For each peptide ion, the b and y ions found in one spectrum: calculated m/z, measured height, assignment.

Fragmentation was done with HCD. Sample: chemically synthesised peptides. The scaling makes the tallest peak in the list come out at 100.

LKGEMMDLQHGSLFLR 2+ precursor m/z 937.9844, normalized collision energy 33
BEGIN PEAKS
175.119;68 y_1
242.186;10 b_2
288.203;16 y_2
299.208;10 b_3
428.250;12 b_4
435.271;17 y_3
548.355;13 y_4
658.843;9 y_11++
692.409;67 y_6
724.363;16 y_12++
788.884;9 y_13++
794.387;10 b_14++
805.358;14 b_7
817.395;55 y_14++
829.468;100 y_7
881.442;51 y_15++
957.526;63 y_8
1046.501;10 b_9
1070.611;87 y_9
1183.560;12 b_10
1185.637;71 y_10
1316.678;67 y_11
1447.719;44 y_12
1576.761;10 y_13
1587.766;11 b_14
1633.782;66 y_14
END PEAKS

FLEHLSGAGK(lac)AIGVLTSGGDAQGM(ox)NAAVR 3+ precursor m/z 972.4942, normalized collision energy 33
BEGIN PEAKS
175.119;51 y_1
274.187;16 y_2
345.224;23 y_3
416.262;15 y_4
527.261;9 b_4
530.305;20 y_5
556.790;32 b_10++
592.309;28 b_11++
640.345;31 b_5
677.362;14 b_13++
727.377;14 b_6
734.361;55 y_7
855.436;33 b_8
862.420;19 y_8
912.457;16 b_9
933.457;36 y_9
1048.484;16 y_10
1105.505;23 y_11
1112.573;53 b_10
1162.527;55 y_12
1183.611;100 b_11
1249.559;50 y_13
1296.695;37 b_12
1350.607;53 y_14
1353.716;41 b_13
1452.785;30 b_14
1463.691;24 y_15
1565.869;8 b_15
1619.781;13 y_17
END PEAKS

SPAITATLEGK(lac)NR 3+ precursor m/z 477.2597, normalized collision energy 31
BEGIN PEAKS
145.085;8 y_2++
175.119;34 y_1
185.092;8 b_2
256.129;11 b_3
273.653;2 y_4++
289.162;8 y_2
369.213;13 b_4
394.717;2 y_6++
470.261;6 b_5
489.278;14 y_3
541.298;8 b_6
546.299;100 y_4
571.309;1 b_11++
628.330;2 b_12++
642.346;17 b_7
675.342;69 y_5
755.430;2 b_8
788.426;9 y_6
884.472;3 b_9
889.474;1 y_7
1061.559;1 y_9
END PEAKS

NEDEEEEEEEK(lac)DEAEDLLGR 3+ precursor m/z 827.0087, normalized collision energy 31
BEGIN PEAKS
175.119;100 y_1
232.140;37 y_2
244.093;24 b_2
345.224;19 y_3
359.120;15 b_3
387.211;1 y_7++
458.309;7 y_4
488.162;10 b_4
573.336;41 y_5
617.205;14 b_5
673.825;9 y_11++
702.378;29 y_6
738.347;6 y_12++
746.247;9 b_6
773.415;35 y_7
875.290;15 b_7
902.458;15 y_8
1017.485;53 y_9
1133.375;17 b_9
1217.601;5 y_10
1262.418;9 b_10
1346.643;3 y_11
1462.534;3 b_11
END PEAKS

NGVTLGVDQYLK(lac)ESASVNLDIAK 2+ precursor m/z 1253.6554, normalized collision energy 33
BEGIN PEAKS
136.074;23 Imm-Y
147.113;27 y_1
372.188;69 b_4
485.272;38 b_5
756.389;73 b_8
884.447;71 b_9
1160.595;100 b_11
1360.711;50 b_12
END PEAKS

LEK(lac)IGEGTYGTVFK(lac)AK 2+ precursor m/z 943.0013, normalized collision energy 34
BEGIN PEAKS
147.113;36 y_1
218.150;20 y_2
243.134;20 b_2
418.266;36 y_3
443.250;100 b_3
565.334;43 y_4
664.403;15 y_5
822.472;19 y_7
985.535;24 y_8
1143.604;29 y_10
1329.668;83 y_12
1442.753;18 y_13
END PEAKS

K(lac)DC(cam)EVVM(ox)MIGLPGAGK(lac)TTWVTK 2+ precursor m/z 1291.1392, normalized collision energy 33
BEGIN PEAKS
147.113;8 y_1
316.150;15 b_2
533.308;8 y_4
634.356;9 y_5
735.404;10 y_6
992.541;13 y_8
1120.600;6 y_10
1217.652;100 y_11
1330.737;5 y_12
1387.758;27 y_13
1500.842;10 y_14
1631.883;5 y_15
1778.918;8 y_16
END PEAKS

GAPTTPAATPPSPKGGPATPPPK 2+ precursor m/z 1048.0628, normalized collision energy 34
BEGIN PEAKS
129.066;2 b_2
147.113;10 y_1
226.119;10 b_3
244.166;7 y_2
327.166;5 b_4
341.218;8 y_3
428.214;8 b_5
438.271;27 y_4
539.319;18 y_5
764.430;53 y_8
935.507;6 y_20++
1133.631;8 y_12
1230.684;4 y_13
1274.674;100 b_14
1331.695;59 b_15
1485.770;8 b_17
END PEAKS

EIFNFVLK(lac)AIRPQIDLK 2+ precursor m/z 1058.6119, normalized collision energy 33
BEGIN PEAKS
147.113;19 y_1
243.134;35 b_2
260.197;45 y_2
375.224;8 y_3
390.202;13 b_3
488.308;10 y_4
504.245;16 b_4
651.314;34 b_5
683.924;6 y_11++
713.419;30 y_6
750.382;17 b_6
863.466;5 b_7
869.520;45 y_7
937.549;13 y_15++
982.604;27 y_8
1053.641;73 y_9
1134.619;7 b_9
1253.758;70 y_10
1366.842;100 y_11
1403.805;20 b_11
1465.910;48 y_12
1612.979;17 y_13
1727.021;11 y_14
1857.027;21 b_15
END PEAKS

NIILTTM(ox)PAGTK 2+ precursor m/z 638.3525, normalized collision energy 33
BEGIN PEAKS
147.113;6 y_1
228.134;100 b_2
248.160;2 y_2
305.182;5 y_3
341.218;39 b_3
361.181;3 y_7++
454.302;2 b_4
473.272;58 y_5
620.307;11 y_6
721.355;22 y_7
822.403;53 y_8
935.487;50 y_9
1048.571;42 y_10
END PEAKS

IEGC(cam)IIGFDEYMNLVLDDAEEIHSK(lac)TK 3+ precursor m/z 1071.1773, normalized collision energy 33
BEGIN PEAKS
147.113;15 y_1
243.134;39 b_2
248.160;8 y_2
300.155;20 b_3
448.277;12 y_3
535.309;34 y_4
557.791;3 y_9++
615.304;5 y_10++
672.367;64 y_5
729.360;5 y_12++
743.376;11 b_7
785.452;19 y_6
914.494;21 y_7
1039.509;8 y_17++
1043.537;20 y_8
1114.574;26 y_9
1161.544;5 y_19++
1229.601;33 y_10
1235.078;4 y_20++
1263.589;13 y_21++
1344.628;50 y_11
1457.712;100 y_12
1556.780;47 y_13
1669.864;10 y_14
1783.907;14 y_15
1914.948;7 y_16
END PEAKS

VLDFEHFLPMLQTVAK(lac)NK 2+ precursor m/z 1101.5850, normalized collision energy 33
BEGIN PEAKS
147.113;7 y_1
213.160;11 b_2
261.156;48 y_2
328.187;25 b_3
461.272;45 y_3
475.255;4 b_4
532.309;59 y_4
549.785;5 b_9++
604.298;8 b_5
615.305;3 b_10++
631.377;14 y_5
671.847;4 b_11++
732.425;22 y_6
741.357;60 b_6
786.400;5 b_13++
799.940;12 y_13++
888.425;97 b_7
1001.509;92 b_8
1098.562;2 b_9
1104.608;6 y_9
1201.661;100 y_10
1229.602;18 b_10
1314.745;37 y_11
1342.686;14 b_11
1461.813;19 y_12
1470.745;9 b_12
1571.793;6 b_13
1598.872;8 y_13
1670.861;6 b_14
1741.898;8 b_15
END PEAKS

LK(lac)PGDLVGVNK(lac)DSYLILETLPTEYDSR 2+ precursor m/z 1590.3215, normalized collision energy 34
BEGIN PEAKS
175.119;28 y_1
262.151;40 y_2
314.207;19 b_2
540.241;17 y_4
867.384;100 y_7
980.468;19 y_8
1081.516;34 y_9
1210.559;16 y_10
1323.643;31 y_11
1436.727;20 y_12
END PEAKS

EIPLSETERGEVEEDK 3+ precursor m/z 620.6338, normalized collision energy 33
BEGIN PEAKS
147.113;19 y_1
243.134;8 b_2
262.140;26 y_2
391.182;7 y_3
481.233;4 y_8++
520.225;6 y_4
596.278;7 y_10++
619.293;5 y_5
621.304;16 b_11++
660.799;6 y_11++
704.315;100 y_12++
760.857;43 y_13++
805.357;2 y_7
809.384;73 y_14++
961.458;3 y_8
1090.501;1 y_9
1191.549;3 y_10
1320.591;1 y_11
1407.623;7 y_12
END PEAKS